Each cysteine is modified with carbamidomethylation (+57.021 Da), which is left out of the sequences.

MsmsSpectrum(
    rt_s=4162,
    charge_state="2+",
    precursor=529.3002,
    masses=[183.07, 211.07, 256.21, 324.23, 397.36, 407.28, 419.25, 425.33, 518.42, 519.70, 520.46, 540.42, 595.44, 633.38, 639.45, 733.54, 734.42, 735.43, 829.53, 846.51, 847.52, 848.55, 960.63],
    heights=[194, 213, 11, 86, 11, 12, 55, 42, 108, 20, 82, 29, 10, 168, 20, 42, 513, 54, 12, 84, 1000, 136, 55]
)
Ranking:
1. PIITDVYAR[+10.0083] (near certain)
Elemental formula: C42[13C]6H78N8[15N]4O14; Monoisotopic mass: 1056.5843 Da; Precursor mass error: +1.4 ppm; Bond coverage: 7 of 8; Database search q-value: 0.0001; From protein: Enolase (eno, A6QF85); Order not fixed by the main ion series: A8-R9
Peaks accounted for: y2 = 256.21; y3 = 419.25; y4 = 518.42; y5 = 633.38; y6 = 734.42; y7 = 847.52; y8 = 960.63; b2 = 211.07; b3 = 324.23; b4 = 425.33; b5 = 540.42; b6 = 639.45; y7-H2O = 829.53; b4-H2O = 407.28; a2 = 183.07; precursor-H2O²⁺ = 520.46; y6 M+1 = 735.43; y7 M+1 = 848.55

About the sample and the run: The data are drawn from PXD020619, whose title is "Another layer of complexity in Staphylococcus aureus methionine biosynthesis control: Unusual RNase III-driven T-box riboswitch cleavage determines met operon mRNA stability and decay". Taxon: Staphylococcus aureus subsp. aureus str. Newman. Digestion protease: trypsin. These are CID spectra. Fragment tolerance: 0.5 m/z.